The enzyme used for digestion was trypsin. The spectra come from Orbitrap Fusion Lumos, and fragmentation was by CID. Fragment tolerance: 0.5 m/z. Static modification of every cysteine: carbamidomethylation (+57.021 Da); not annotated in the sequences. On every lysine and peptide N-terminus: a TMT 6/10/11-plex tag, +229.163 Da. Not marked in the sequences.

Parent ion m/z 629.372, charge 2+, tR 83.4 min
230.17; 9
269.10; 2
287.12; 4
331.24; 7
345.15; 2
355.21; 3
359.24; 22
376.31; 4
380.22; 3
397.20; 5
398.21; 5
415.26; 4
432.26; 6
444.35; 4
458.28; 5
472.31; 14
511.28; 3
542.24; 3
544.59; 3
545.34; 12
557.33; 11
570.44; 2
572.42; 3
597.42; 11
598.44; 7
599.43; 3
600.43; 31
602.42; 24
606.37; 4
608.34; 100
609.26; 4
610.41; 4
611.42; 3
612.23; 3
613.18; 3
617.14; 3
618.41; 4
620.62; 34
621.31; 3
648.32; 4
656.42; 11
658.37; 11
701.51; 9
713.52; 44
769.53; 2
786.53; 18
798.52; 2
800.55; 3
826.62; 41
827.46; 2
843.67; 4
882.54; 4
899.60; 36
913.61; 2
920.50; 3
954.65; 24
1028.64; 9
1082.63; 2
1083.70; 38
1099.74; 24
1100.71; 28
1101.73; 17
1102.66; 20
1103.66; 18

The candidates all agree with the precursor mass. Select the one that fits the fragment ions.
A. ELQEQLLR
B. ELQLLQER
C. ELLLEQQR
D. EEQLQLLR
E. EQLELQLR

Option B. Match counts for b and y ions: 7 for A, 12 for B, 6 for C, 3 for D and 5 for E.

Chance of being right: 99%
Matched peaks: [(287.12, "y(2)-NH3+"), (331.24, "a(1)+"), (359.24, "b(1)+"), (415.26, "y(3)-NH3+"), (432.26, "y(3)+"), (444.35, "a(2)+"), (472.31, "b(2)+"), (545.34, "y(4)+"), (572.42, "a(3)+"), (600.43, "b(3)+"), (620.62, "parent-H2O++"), (658.37, "y(5)+"), (713.52, "b(4)+"), (769.53, "y(6)-NH3+"), (786.53, "y(6)+"), (826.62, "b(5)+"), (827.46, "b(5)+ M+1"), (882.54, "y(7)-NH3+"), (899.60, "y(7)+"), (954.65, "b(6)+"), (1083.70, "b(7)+")]